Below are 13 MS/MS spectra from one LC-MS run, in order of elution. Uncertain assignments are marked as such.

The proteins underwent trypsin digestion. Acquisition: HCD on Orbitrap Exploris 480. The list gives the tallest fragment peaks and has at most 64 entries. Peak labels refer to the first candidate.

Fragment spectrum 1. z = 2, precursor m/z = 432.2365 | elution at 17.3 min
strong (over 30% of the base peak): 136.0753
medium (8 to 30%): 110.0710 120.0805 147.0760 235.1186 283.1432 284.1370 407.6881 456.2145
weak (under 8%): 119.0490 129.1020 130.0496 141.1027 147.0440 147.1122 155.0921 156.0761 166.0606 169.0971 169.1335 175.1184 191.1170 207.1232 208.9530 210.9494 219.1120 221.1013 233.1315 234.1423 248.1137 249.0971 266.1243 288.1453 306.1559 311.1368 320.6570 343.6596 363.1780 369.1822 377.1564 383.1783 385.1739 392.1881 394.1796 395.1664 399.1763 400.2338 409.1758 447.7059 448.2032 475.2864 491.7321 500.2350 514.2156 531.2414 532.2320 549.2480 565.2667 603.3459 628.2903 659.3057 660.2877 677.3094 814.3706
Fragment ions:
129.1020: y1-18
233.1315: a2
147.1122: y1
475.2864: y4
603.3459: y5
234.1423: y2
Proposed sequence: M[Oxidation]LQIQSK
Reliability: good
Runners-up: none in contention
Molecular formula: C36H66N10O12S
Intensity explained: 4%
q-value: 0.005

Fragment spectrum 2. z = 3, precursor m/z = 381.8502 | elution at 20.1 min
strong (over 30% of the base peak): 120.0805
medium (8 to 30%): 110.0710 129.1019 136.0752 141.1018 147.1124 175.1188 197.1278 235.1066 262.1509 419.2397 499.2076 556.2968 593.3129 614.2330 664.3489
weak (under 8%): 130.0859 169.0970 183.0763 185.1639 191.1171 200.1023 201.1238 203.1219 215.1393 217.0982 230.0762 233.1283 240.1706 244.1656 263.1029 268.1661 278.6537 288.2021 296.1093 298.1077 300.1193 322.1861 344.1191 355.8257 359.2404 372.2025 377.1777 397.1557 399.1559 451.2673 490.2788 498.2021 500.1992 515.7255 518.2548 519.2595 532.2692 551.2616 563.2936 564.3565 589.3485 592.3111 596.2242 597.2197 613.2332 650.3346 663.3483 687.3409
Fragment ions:
120.0805: F immonium
419.2397: y3
175.1188: y1
110.0710: H immonium
556.2968: y4
322.1861: y2
515.7255: y8^2
687.3409: y5
201.1238: a2
344.1191: internal-DNN
278.6537: y4^2
Proposed sequence: LDNNMHPFR
Reliability: firm
Runners-up: none in contention
Molecular formula: C49H74N16O14S
Intensity explained: 36%
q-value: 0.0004

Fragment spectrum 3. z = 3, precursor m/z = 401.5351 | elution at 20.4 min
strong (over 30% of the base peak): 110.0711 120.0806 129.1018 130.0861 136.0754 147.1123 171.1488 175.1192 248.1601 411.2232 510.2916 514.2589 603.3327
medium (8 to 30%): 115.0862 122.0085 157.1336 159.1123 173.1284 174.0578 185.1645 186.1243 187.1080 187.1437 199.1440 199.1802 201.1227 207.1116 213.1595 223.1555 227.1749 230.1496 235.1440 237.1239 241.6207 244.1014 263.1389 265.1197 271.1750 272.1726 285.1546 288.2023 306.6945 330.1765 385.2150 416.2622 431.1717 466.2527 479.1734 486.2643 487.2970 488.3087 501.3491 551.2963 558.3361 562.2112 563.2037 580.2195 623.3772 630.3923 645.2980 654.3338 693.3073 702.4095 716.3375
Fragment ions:
136.0754: Y immonium
248.1601: y2
129.1018: y1-18
147.1123: y1
411.2232: y3
510.2916: y4
130.0861: y1-17
623.3772: y5
562.2112: b5-18
230.1496: y2-18
580.2195: b5
693.3073: b6
479.1734: b4
330.1765: b3
Proposed sequence: KSNC[Methylthio]TLVYTK
Reliability: firm
Runners-up: none in contention
Molecular formula: C51H87N13O16S2
Intensity explained: 45%
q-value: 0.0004
Another precursor seems to contribute: LRDEMAAQLR [z=3] - y1 175.1192, y2 288.2023, y3 416.2622, y4 487.2970, b4 514.2589, y5 558.3361, b5 645.2980, b6 716.3375

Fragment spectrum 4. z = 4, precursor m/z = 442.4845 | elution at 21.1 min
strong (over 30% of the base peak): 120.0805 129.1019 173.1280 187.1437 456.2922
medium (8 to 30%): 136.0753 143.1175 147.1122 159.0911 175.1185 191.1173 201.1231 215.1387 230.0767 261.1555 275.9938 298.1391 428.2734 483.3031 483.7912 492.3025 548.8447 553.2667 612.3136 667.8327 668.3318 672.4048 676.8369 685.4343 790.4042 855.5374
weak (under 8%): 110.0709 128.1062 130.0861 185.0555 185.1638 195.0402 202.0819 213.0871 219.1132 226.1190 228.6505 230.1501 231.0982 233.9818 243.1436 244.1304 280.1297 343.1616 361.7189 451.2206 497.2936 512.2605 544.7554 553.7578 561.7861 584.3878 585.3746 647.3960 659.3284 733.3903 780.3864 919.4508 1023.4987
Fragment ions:
173.1280: a2
120.0805: F immonium
129.1019: y1-18
676.8369: y11^2
201.1231: b2
668.3318: y11-17^2
667.8327: y11-18^2
612.3136: y10^2
261.1555: y2
147.1122: y1
1023.4987: y8
780.3864: y6
130.0861: y1-17
243.1436: y2-18
561.7861: y9^2
244.1304: y2-17
512.2605: y8^2
Proposed sequence: SITIETVDKDKFENK
Reliability: firm
Runners-up: none in contention
Molecular formula: C77H127N19O28
Intensity explained: 39%
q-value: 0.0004

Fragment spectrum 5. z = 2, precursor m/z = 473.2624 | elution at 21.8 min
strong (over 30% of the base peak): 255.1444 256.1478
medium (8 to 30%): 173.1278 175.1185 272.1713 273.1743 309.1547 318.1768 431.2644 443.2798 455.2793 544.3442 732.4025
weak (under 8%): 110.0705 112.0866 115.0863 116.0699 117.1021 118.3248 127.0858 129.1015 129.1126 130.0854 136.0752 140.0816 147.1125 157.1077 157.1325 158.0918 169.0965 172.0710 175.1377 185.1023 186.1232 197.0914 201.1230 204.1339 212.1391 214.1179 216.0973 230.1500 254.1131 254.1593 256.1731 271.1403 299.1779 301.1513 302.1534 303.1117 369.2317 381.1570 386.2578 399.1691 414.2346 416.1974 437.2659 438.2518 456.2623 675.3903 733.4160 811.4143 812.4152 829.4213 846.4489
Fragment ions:
431.2644: y4
732.4025: y7
318.1768: y3
544.3442: y5
846.4489: y8
129.1015: y1-18
197.0914: b2-17
829.4213: y8-17
204.1339: y2
214.1179: b2
271.1403: b3
147.1125: y1
186.1232: a2
675.3903: y6
414.2346: y4-17
130.0854: y1-17
301.1513: y3-17
254.1131: b3-17
Proposed sequence: VNGMLLNGK
Reliability: firm
Runners-up: none in contention
Molecular formula: C40H72N12O12S
Intensity explained: 18%
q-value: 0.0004

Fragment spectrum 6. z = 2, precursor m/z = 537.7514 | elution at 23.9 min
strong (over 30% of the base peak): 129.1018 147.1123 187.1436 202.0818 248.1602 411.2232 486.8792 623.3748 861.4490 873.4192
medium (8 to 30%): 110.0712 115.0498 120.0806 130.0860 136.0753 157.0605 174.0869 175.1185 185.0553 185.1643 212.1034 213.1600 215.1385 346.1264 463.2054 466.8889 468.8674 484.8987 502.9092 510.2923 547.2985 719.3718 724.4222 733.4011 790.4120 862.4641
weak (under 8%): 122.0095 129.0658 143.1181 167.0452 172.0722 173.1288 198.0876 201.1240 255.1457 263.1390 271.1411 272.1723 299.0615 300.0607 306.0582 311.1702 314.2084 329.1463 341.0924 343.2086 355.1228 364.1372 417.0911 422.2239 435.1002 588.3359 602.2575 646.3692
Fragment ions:
202.0818: b2
411.2232: y3
147.1123: y1
623.3748: y5
129.1018: y1-18
873.4192: y7
248.1602: y2
510.2923: y4
724.4222: y6
185.0553: b2-17
136.0753: Y immonium
130.0860: y1-17
174.0869: a2
346.1264: internal-C[Methylthio]TL-18
463.2054: internal-C[Methylthio]TLV
364.1372: internal-C[Methylthio]TL
314.2084: internal-TLV
435.1002: b4-17
Proposed sequence: SNC[Methylthio]TLVYTK
Reliability: firm
Runners-up: none in contention
Molecular formula: C45H75N11O15S2
Intensity explained: 38%
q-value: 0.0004

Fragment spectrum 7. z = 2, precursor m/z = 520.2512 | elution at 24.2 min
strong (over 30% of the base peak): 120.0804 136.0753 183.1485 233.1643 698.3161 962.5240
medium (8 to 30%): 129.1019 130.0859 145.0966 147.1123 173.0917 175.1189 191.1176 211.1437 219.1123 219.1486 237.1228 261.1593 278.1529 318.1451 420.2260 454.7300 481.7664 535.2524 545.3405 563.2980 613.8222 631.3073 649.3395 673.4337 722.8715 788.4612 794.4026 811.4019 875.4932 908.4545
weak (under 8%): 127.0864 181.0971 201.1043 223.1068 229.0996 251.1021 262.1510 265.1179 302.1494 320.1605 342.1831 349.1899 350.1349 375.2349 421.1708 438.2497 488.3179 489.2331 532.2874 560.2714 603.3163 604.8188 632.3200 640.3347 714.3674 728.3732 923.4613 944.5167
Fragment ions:
136.0753: Y immonium
698.3161: y6
129.1019: y1-18
454.7300: y8^2
908.4545: y8
811.4019: y7
147.1123: y1
420.2260: y4
278.1529: y2
535.2524: y5
130.0859: y1-17
631.3073: internal-PIYDAA
201.1043: a2
229.0996: b2
489.2331: internal-PIYD
342.1831: b3
421.1708: internal-YDAA
350.1349: internal-YDA
349.1899: y3
560.2714: internal-PIYDA
Proposed sequence: MPIYDAAMK
Reliability: firm
Runners-up: none in contention
Molecular formula: C46H74N10O13S2
Intensity explained: 31%
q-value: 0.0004
Another precursor seems to contribute: IFATYSSDKGLISR [z=3] - y1 175.1189, b2 261.1593, y2 262.1510, y3 375.2349, y4 488.3179, y5 545.3405, y6 673.4337, y7 788.4612, y8 875.4932, y9 962.5240

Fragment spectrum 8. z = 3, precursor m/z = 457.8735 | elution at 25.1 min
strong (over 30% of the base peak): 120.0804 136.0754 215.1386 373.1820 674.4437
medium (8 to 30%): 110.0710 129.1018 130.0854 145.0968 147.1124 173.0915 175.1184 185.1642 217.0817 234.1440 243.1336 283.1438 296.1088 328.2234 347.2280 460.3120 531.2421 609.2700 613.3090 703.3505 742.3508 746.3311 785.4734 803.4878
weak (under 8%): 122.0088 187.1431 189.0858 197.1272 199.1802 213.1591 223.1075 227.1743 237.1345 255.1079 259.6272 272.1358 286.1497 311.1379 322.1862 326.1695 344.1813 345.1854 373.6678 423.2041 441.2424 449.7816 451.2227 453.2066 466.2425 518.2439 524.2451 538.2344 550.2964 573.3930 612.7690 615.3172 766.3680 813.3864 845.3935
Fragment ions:
120.0804: F immonium
136.0754: Y immonium
129.1018: y1-18
147.1124: y1
110.0710: H immonium
283.1438: a2
296.1088: y2
531.2421: y9^2
609.2700: y5
130.0854: y1-17
746.3311: y6
373.6678: y6^2
423.2041: y7^2
538.2344: y4
845.3935: y7
322.1862: internal-HAL
453.2066: internal-SEVH
311.1379: b2
612.7690: y10^2
Proposed sequence: FYSEVHALEC[Methylthio]K
Reliability: firm
Runners-up: none in contention
Molecular formula: C61H90N14O18S2
Intensity explained: 40%
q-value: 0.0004

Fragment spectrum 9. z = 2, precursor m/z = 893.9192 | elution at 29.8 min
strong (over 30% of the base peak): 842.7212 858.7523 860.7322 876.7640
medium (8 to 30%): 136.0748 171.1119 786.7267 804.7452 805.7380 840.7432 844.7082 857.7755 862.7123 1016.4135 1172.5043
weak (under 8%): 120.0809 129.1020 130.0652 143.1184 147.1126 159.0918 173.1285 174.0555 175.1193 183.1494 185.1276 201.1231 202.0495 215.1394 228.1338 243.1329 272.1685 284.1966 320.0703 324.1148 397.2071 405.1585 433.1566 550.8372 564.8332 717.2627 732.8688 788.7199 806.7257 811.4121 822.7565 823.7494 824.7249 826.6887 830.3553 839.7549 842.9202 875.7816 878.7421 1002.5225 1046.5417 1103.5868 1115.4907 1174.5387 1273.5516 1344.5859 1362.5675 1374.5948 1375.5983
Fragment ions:
1016.4135: y8
1172.5043: y10
136.0748: Y immonium
171.1119: b2
1375.5983: y12 13C
1374.5948: y12
1273.5516: y11
175.1193: y1
284.1966: b3
143.1184: a2
324.1148: y2
1115.4907: y9
830.3553: y6
717.2627: y5
Proposed sequence: VALETTGVGEITYEC[Methylthio]R
Reliability: good
Runners-up: none in contention
Molecular formula: C75H123N19O27S2
Intensity explained: 15%
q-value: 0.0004

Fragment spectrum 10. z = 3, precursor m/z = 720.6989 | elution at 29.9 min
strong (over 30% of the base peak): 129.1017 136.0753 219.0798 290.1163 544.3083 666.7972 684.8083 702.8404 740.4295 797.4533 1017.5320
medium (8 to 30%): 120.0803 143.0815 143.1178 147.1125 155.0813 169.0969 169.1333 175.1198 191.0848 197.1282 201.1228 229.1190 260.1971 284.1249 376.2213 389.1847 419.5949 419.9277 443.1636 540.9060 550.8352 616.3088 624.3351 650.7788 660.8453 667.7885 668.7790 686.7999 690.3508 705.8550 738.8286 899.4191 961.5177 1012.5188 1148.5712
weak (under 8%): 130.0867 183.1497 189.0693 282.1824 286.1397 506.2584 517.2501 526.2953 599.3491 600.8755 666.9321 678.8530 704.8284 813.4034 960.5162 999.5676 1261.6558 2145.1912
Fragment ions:
544.3083: y5
136.0753: Y immonium
290.1163: b3
797.4533: y8
219.0798: b2
129.1017: y1-18
740.4295: y7
1017.5320: y10
191.0848: a2
147.1125: y1
1148.5712: y11
169.0969: internal-PA
389.1847: b4
899.4191: b10
376.2213: y3
169.1333: internal-PV-28
155.0813: internal-GP
1012.5188: b11
961.5177: y9 13C
284.1249: internal-DPA
616.3088: b7
197.1282: internal-PV
282.1824: internal-PAI
960.5162: y9
189.0693: internal-MG
1261.6558: y12
130.0867: y1-17
526.2953: y5-18
517.2501: b6
Proposed sequence: SMAVAGVDPAIMGYGPVPATQK
Reliability: firm
Runners-up: none in contention
Molecular formula: C95H154N24O29S2
Intensity explained: 53%
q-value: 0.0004

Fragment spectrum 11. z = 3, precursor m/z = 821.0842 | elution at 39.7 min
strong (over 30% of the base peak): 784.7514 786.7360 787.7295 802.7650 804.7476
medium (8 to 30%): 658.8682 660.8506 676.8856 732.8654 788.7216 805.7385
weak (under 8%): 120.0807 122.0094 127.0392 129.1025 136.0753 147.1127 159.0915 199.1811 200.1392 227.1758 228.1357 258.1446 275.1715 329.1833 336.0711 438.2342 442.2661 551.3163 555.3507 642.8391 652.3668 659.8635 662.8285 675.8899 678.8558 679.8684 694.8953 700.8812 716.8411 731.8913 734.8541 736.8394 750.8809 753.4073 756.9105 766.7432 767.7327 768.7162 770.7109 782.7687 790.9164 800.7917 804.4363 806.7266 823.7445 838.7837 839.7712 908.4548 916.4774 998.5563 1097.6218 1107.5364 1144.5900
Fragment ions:
136.0753: Y immonium
753.4073: y6
916.4774: y7
555.3507: b5
438.2342: y3
129.1025: y1-18
442.2661: b4
147.1127: y1
199.1811: a2
1097.6218: b10
227.1758: b2
275.1715: y2
652.3668: y5
258.1446: y2-17
998.5563: b9
1144.5900: y9
551.3163: y4
Proposed sequence: ILTNILQSDVC[Methylthio]ADLYTTLYQK
Reliability: good
Runners-up: none in contention
Molecular formula: C109H177N25O35S2
Intensity explained: 8%
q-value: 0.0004

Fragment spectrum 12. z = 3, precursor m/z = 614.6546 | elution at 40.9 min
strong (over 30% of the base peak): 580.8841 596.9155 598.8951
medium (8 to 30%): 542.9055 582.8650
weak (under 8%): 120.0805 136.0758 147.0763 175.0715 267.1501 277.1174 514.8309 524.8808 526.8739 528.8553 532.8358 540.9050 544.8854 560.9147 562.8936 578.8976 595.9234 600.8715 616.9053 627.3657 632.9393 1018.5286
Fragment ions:
120.0805: F immonium
1018.5286: y8
147.0763: a2
267.1501: y2-17
136.0758: Y immonium
627.3657: y5
175.0715: b2
Proposed sequence: SSFFELLDYLVLMHK
Reliability: tentative
Runners-up: none in contention

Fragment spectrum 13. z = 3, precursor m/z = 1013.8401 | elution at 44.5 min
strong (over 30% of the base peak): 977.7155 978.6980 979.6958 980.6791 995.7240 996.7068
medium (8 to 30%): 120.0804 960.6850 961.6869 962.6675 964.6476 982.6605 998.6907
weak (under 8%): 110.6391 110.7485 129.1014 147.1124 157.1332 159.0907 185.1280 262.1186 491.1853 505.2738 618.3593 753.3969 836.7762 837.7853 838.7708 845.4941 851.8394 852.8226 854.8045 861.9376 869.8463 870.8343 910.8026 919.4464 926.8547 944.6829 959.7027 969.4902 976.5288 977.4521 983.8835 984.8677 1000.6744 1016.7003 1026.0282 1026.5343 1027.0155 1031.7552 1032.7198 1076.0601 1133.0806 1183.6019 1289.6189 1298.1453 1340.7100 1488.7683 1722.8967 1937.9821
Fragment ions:
120.0804: F immonium
157.1332: a2
185.1280: b2
1026.5343: y17^2 13C
1026.0282: y17^2
969.4902: y16^2
618.3593: y5
147.1124: y1
129.1014: y1-18
976.5288: y8
1937.9821: y16
1340.7100: y11
505.2738: y4
845.4941: y7
Proposed sequence: AIFNNDTNVLTDSFFNHIMNILNMIK
Reliability: good
Runners-up: none in contention
Molecular formula: C136H211N35O40S2
Intensity explained: 6%
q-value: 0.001